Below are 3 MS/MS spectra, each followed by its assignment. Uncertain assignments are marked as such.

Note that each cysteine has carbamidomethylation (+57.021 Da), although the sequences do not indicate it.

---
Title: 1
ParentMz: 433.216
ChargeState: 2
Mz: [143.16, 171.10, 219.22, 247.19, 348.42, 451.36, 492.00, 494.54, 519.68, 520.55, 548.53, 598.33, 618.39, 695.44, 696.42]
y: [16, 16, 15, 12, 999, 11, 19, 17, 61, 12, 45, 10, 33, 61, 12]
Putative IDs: {"GLPFGCSK": "75%", "anything else": "25%"}
What each peak is:
348.42  y6++
695.44  y6
696.42  y6 isotope

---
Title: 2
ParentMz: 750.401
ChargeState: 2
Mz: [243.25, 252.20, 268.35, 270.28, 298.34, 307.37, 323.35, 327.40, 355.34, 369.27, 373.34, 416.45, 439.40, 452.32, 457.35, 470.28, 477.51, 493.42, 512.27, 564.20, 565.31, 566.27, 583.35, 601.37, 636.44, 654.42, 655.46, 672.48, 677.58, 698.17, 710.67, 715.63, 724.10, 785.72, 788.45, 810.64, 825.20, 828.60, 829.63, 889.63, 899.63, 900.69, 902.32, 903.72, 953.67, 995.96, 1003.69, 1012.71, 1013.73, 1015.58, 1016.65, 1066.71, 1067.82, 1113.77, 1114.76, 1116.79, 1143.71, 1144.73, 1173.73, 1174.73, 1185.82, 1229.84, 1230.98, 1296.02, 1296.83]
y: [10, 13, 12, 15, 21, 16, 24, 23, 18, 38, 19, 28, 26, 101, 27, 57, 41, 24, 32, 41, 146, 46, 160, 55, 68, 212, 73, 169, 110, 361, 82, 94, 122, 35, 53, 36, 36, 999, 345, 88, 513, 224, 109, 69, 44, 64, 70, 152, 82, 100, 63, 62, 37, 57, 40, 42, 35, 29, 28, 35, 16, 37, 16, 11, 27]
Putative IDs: {"EGEATLAPSLDLVGK": "90%"}
What each peak is:
828.60  y8
899.63  y9
829.63  y8 isotope
900.69  y9 isotope
654.42  b7-H2O
672.48  b7
583.35  b6-H2O
1012.71  y10
1013.73  y10 isotope
655.46  b7-H2O isotope
1066.71  b11-H2O
1113.77  y11
470.28  b5-H2O
601.37  b6
1114.76  y11 isotope
369.27  b4-H2O
1067.82  b11-H2O isotope
810.64  y8-H2O
416.45  y4
298.34  b3-H2O

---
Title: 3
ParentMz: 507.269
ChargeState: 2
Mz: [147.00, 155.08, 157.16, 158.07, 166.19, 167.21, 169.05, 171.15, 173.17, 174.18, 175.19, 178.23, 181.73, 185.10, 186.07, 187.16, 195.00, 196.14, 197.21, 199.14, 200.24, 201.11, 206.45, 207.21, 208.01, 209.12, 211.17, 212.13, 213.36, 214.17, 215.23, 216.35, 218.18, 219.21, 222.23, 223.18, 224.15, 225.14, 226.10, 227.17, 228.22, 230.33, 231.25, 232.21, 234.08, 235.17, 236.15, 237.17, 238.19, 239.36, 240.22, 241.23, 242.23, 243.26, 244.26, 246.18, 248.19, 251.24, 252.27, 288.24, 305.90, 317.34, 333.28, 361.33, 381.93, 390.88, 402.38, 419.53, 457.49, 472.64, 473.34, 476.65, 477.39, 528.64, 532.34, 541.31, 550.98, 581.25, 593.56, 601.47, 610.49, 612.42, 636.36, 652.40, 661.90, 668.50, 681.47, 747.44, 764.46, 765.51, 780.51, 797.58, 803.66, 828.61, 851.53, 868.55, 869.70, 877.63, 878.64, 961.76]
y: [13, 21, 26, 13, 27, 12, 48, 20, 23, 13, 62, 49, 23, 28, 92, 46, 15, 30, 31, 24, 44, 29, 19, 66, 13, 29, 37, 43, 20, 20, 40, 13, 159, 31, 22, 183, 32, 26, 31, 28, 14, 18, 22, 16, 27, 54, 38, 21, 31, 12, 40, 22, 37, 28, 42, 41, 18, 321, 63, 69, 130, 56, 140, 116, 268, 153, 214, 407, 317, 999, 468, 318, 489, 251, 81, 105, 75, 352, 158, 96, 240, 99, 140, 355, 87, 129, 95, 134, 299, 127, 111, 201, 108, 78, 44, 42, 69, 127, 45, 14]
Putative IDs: {"ANFAHAGGLR": "55%", "anything else": "45%"}
What each peak is:
473.34  y5
652.40  b7-NH3
610.49  y6
402.38  y4
333.28  b3
305.90  y6++
541.31  b5
612.42  b6
681.47  y7
186.07  b2
828.61  y8
288.24  y2
175.19  y1
169.05  b2-NH3
157.16  y1-H2O

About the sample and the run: The sample was digested using trypsin. The mass spectrometer used for acquisition was LTQ Orbitrap Velos. The fragment scans are low resolution (about ±0.5 m/z).